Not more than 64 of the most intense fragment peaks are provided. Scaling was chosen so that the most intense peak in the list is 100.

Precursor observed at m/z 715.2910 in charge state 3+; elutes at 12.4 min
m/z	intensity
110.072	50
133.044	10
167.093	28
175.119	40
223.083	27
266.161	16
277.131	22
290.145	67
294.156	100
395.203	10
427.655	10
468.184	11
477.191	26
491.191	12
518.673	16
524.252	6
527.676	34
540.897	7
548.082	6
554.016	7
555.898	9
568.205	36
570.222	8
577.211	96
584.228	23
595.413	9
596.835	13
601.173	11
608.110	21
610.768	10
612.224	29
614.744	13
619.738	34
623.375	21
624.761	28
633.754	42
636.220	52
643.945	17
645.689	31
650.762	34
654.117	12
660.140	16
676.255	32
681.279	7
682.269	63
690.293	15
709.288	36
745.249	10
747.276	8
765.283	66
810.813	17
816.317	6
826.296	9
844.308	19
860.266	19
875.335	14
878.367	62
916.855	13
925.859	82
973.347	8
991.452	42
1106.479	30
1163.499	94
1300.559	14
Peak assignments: 175.12 y1; 290.15 y2; 765.28 y6; 878.37 y7; 991.45 y8; 1106.48 y9; 1163.50 y10; 1300.56 y11; 810.81 y13 2+; 875.34 y14 2+; 925.86 y15 2+; 682.27 y16 3+; 294.16 b2; 395.20 b3; 524.25 b4; 844.31 b6; 491.19 b7 2+; 577.21 b9 2+; 633.75 b10 2+; 690.29 b11 2+; 747.28 y6-H2O; 916.86 y15-H2O 2+; 826.30 b6-H2O; 568.21 b9-H2O 2+; 266.16 a2; 816.32 a6; 709.29 prec-H2O 3+; 110.07 immonium H; 133.04 immonium C(cam)
Rank 1: VH[+57.0215]TEC[+57.0215]C[+57.0215]HGDLLEC[+57.0215]ADDR 45%; or [+57.0215]-VHTEC[+57.0215]C[+57.0215]HGDLLEC[+57.0215]ADDR 25%
The fragments leave the site open.
Observed mass: 2142.851 Da

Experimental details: The sample originates from Homo sapiens. The study tests whether human amniotic fluid glycoproteins bind the macrophage galactose-type C-type lectin (MGL, CLEC10A), a possible immunoregulatory route during pregnancy. Amniotic fluid proteins were isolated by MGL pull-down and by the GalNAc-binding lectins WFL and VVL, and identified by LC-MS/MS. MGL-isolated proteins were also separated by gel into fractions. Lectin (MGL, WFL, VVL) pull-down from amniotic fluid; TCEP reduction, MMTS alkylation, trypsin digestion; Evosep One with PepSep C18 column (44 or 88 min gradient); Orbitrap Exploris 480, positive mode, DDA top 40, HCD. Experimental condition: material: amniotic fluid. The protease used was trypsin. Acquisition instrument: Orbitrap Exploris 480.